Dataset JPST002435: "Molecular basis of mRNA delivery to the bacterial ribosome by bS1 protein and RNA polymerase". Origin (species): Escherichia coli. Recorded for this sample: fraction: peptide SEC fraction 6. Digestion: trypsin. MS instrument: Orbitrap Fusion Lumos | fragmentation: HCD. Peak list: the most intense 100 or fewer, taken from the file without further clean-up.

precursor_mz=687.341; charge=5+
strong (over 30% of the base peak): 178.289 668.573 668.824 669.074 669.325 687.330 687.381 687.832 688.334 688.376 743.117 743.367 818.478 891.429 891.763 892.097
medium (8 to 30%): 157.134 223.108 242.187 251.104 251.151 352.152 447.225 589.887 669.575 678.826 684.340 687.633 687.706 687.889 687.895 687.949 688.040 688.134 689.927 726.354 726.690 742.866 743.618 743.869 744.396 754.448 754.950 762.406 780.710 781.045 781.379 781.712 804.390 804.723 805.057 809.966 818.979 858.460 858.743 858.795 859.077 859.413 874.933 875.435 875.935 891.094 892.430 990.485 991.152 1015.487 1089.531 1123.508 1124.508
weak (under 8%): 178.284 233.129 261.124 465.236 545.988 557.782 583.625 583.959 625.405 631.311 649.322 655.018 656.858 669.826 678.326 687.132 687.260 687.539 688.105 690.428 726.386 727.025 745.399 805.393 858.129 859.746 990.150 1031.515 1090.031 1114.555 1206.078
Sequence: SYTLPSLPYAYDALEPHFDKQTMEIHHTK - 0.99
Monoisotopic mass: 3431.6496 Da | Matched intensity: 29% | Backbone bonds with an ion: 12 of 28
Fragment annotation:
223.108	a_2
251.104	b_2
352.152	b_3
447.225	b_4-H2O
465.236	b_4
583.625	y_14 3+
583.959	y_14 3+ isotope
631.311	b_6-H2O
649.322	b_6
684.340	y_11 2+
726.354	y_18 3+
726.690	y_18 3+ isotope
727.025	y_18 3+ 2nd isotope
744.396	b_7-H2O
745.399	b_7-H2O isotope
762.406	b_7
780.710	y_19 3+
781.045	y_19 3+ isotope
781.379	y_19 3+ 2nd isotope
781.712	y_19 3+ 3rd isotope
804.390	y_20 3+
804.723	y_20 3+ isotope
805.057	y_20 3+ 2nd isotope
805.393	y_20 3+ 3rd isotope
858.743	y_21 3+
859.077	y_21 3+ isotope
859.413	y_21 3+ 2nd isotope
859.746	y_21 3+ 3rd isotope
874.933	y_14 2+
875.435	y_14 2+ isotope
875.935	y_14 2+ 2nd isotope
891.094	y_22 3+
891.429	y_22 3+ isotope
891.763	y_22 3+ 2nd isotope
892.097	y_22 3+ 3rd isotope
990.150	y_25 3+
990.485	y_25 3+ isotope
1031.515	y_17 2+
1206.078	y_20 2+